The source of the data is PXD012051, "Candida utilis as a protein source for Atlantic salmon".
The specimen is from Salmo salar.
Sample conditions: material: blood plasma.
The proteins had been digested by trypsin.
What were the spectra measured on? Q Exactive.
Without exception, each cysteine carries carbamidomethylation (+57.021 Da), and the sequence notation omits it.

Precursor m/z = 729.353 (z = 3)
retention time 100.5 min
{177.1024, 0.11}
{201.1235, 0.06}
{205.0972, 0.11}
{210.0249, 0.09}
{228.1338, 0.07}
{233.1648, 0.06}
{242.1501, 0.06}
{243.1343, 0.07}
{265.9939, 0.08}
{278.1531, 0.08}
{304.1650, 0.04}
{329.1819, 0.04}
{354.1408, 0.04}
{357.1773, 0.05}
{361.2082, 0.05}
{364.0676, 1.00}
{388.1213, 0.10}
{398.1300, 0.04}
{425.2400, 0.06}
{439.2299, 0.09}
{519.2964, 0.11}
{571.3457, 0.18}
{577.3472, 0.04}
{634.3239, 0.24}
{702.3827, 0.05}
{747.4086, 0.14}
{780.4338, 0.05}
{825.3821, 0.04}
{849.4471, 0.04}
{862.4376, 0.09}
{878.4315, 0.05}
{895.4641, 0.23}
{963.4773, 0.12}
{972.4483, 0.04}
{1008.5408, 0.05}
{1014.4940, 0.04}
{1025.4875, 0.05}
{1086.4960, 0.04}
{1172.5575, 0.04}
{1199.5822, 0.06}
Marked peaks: {"278.1531": "y2", "519.2964": "y5", "634.3239": "y6", "747.4086": "y7", "862.4376": "y8", "963.4773": "y9", "205.0972": "b2", "304.1650": "b3", "177.1024": "a2", "242.1501": "internal GAL", "329.1819": "internal VQT", "357.1773": "internal IQD"}
Leading candidate: GFVQTIQDNGYTDIN[Deamidated]GALMK (90%)
Modifications: deamidation on N15
Theoretical neutral mass: 2185.0361 Da
Cleavages seen: 8 of 19
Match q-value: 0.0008
Source protein: Inter-alpha-trypsin inhibitor heavy chain H3 (LOC106565822, A0A1S3LD30)
Residues: 359-378
Organism: Salmo salar
Measured neutral mass: 2185.037 Da
Order taken from the database: G1-F2, Q4-Y11, G16-L18, M19-K20